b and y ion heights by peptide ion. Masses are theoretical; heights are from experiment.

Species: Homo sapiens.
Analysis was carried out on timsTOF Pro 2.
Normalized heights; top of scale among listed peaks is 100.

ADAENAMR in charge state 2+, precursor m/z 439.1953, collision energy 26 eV
306.159 / 57 = y2
377.197 / 83 = y3
387.151 / 12 = b4
491.239 / 100 = y4
572.231 / 29 = b6
620.282 / 80 = y5
691.319 / 92 = y6
703.272 / 31 = b7
806.346 / 51 = y7

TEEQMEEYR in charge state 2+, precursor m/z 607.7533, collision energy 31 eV
231.098 / 83 = b2
338.182 / 100 = y2
467.225 / 60 = y3
596.267 / 36 = y4
727.308 / 24 = y5
855.367 / 22 = y6
984.409 / 62 = y7
1040.388 / 69 = b8

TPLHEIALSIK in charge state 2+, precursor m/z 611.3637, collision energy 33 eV
260.197 / 24 = y2
312.192 / 15 = b3
347.229 / 26 = y3
449.251 / 20 = b4
460.313 / 19 = y4
531.350 / 15 = y5
578.293 / 17 = b5
644.434 / 18 = y6
691.377 / 31 = b6
762.414 / 49 = b7
773.477 / 65 = y7
875.499 / 38 = b8
910.536 / 100 = y8
962.531 / 25 = b9
1023.620 / 39 = y9
1075.615 / 18 = b10
1120.672 / 4 = y10

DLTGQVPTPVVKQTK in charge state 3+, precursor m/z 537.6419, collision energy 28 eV
229.118 / 49 = b2
376.219 / 41 = y3
387.187 / 30 = b4
400.255 / 58 = y7²⁺
450.779 / 94 = y8²⁺
499.306 / 95 = y9²⁺
504.314 / 12 = y4
515.246 / 52 = b5
548.840 / 64 = y10²⁺
603.382 / 43 = y5
614.314 / 27 = b6
641.380 / 77 = y12²⁺
691.904 / 80 = y13²⁺
702.451 / 34 = y6
799.504 / 75 = y7
900.551 / 95 = y8
997.604 / 100 = y9
1096.672 / 43 = y10

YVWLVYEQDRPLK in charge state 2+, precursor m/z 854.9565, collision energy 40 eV
260.197 / 19 = y2
263.139 / 37 = b2
357.250 / 23 = y3
449.218 / 45 = b3
513.351 / 53 = y4
562.302 / 83 = b4
628.378 / 16 = y5
661.371 / 51 = b5
756.436 / 33 = y6
824.434 / 25 = b6
885.479 / 46 = y7
953.477 / 24 = b7
1048.542 / 100 = y8
1147.611 / 40 = y9
1196.562 / 22 = b9
1260.695 / 27 = y10
1352.663 / 8 = b10
1446.774 / 17 = y11

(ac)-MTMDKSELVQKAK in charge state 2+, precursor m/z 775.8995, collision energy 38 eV
218.150 / 79 = y2
346.245 / 76 = y3
474.303 / 83 = y4
573.372 / 50 = y5
649.268 / 68 = b5
686.456 / 21 = y6
736.300 / 31 = b6
815.499 / 47 = y7
865.343 / 12 = b7
902.531 / 63 = y8
978.427 / 44 = b8
1030.625 / 24 = y9
1077.495 / 22 = b9
1145.652 / 10 = y10
1205.554 / 57 = b10
1276.693 / 100 = y11

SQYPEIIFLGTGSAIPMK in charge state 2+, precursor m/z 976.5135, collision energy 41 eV
216.098 / 67 = b2
375.206 / 60 = y3
379.161 / 100 = b3
476.214 / 51 = b4
488.290 / 66 = y4
605.257 / 70 = b5
646.359 / 12 = y6
703.381 / 15 = y7
718.341 / 48 = b6
804.428 / 35 = y8
831.425 / 35 = b7
861.450 / 49 = y9
974.534 / 56 = y10
978.493 / 94 = b8
1091.577 / 73 = b9
1121.602 / 28 = y11
1148.599 / 56 = b10
1234.686 / 45 = y12
1573.866 / 47 = y15

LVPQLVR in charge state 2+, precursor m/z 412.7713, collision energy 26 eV
274.187 / 11 = y2
310.213 / 9 = b3
387.271 / 14 = y3
438.271 / 7 = b4
515.330 / 19 = y4
612.383 / 100 = y5
711.451 / 6 = y6